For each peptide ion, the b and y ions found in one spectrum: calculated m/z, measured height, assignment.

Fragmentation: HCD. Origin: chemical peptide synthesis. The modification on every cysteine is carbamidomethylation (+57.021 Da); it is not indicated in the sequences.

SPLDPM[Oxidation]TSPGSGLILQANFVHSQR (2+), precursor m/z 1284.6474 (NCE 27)
1078.549: 100% "y20(2+)"
1723.924: 21% "y16"
527.268: 15% "y4"
1199.628: 13% "y10"
845.371: 12% "b8"
390.210: 9% "y3"
958.485: 9% "y8"
413.203: 8% "b4"
1086.544: 8% "y9"
1136.063: 8% "y21(2+)"
175.119: 5% "y1"
758.339: 5% "b7"
887.448: 5% "y7"
1256.583: 5% "b13"
1810.956: 5% "y17"
626.337: 4% "y5"
773.405: 4% "y6"
862.466: 4% "y16(2+)"
1192.605: 4% "y22(2+)"
1312.712: 4% "y11"
1369.667: 4% "b14"
1482.818: 4% "y13"
303.178: 3% "y2"
657.291: 3% "b6"
1241.131: 3% "y23(2+)"
1626.871: 3% "y15"
1912.004: 3% "y18"
942.424: 1% "b9"
1425.796: 1% "y12"
1569.850: 1% "y14"
1610.809: 1% "b16"

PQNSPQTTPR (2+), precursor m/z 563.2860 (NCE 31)
900.453: 100% "y8"
699.378: 50% "y6"
226.119: 46% "b2"
786.410: 28% "y7"
1028.512: 17% "y9"
272.172: 14% "y2"
427.194: 14% "b4"
340.162: 11% "b3"
373.219: 7% "y3"
474.267: 5% "y4"
514.760: 5% "y9(2+)"
350.193: 3% "y6(2+)"
175.119: 2% "y1"
602.326: 2% "y5"

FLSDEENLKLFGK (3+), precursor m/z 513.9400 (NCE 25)
640.330: 100% "y11(2+)"
696.872: 14% "y12(2+)"
261.160: 11% "b2"
539.301: 5% "y9(2+)"
596.814: 5% "y10(2+)"
204.134: 2% "y2"
351.203: 2% "y3"
464.287: 2% "y4"
592.382: 1% "y5"
819.509: 1% "y7"

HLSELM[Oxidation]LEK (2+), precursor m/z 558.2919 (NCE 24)
865.434: 100% "y7"
251.150: 88% "b2"
978.518: 32% "y8"
969.471: 13% "b8"
147.113: 12% "y1"
727.344: 10% "b6"
840.428: 8% "b7"
276.155: 7% "y2"
364.176: 7% "b6(2+)"
389.239: 5% "y3"
580.309: 5% "b5"
649.359: 5% "y5"
778.401: 5% "y6"
338.182: 3% "b3"
467.225: 3% "b4"
485.239: 3% "b8(2+)"
536.275: 3% "y4"
420.718: 2% "b7(2+)"

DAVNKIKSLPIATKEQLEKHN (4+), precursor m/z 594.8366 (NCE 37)
270.120: 100% "y2"
599.315: 92% "y10(2+)"
187.071: 89% "b2"
704.383: 82% "y12(2+)"
469.925: 49% "y12(3+)"
133.061: 42% "y1"
641.362: 38% "b6"
655.857: 36% "y11(2+)"
398.215: 27% "y3"
897.442: 25% "y7"
286.140: 23% "b3"
563.796: 23% "y9(2+)"
513.272: 22% "y8(2+)"
640.341: 22% "y5"
804.441: 20% "y14(2+)"
527.257: 18% "y4"
768.400: 15% "y6"
428.748: 13% "b8(2+)"
528.278: 12% "b5"
1197.622: 12% "y10"
214.119: 11% "y5(3+)"
769.457: 11% "b7"
1025.537: 11% "y8"
1126.585: 11% "y9"
400.183: 9% "b4"
856.489: 9% "b8"
868.999: 9% "b16(2+)"
485.290: 8% "b9(2+)"
969.573: 8% "b9"
697.736: 7% "y18(3+)"
730.758: 7% "y19(3+)"
760.925: 6% "y13(2+)"
925.541: 5% "b17(2+)"
925.031: 4% "y16(2+)"
868.489: 3% "y15(2+)"

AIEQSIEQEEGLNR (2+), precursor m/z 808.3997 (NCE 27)
974.454: 100% "y8"
1174.570: 61% "y10"
845.411: 47% "y7"
459.267: 39% "y4"
1087.538: 37% "y9"
185.128: 36% "b2"
717.353: 35% "y6"
588.310: 30% "y5"
289.162: 23% "y2"
529.262: 22% "b5"
1302.628: 18% "y11"
314.171: 17% "b3"
442.230: 14% "b4"
1431.671: 14% "y12"
651.818: 13% "y11(2+)"
716.339: 13% "y12(2+)"
175.119: 8% "y1"
642.346: 7% "b6"
1157.532: 7% "b10"
402.246: 6% "y3"
771.388: 6% "b7"
899.447: 3% "b8"
1028.490: 3% "b9"
587.789: 2% "y10(2+)"
487.731: 1% "y8(2+)"
544.273: 1% "y9(2+)"
772.881: 1% "y13(2+)"
1214.554: 1% "b11"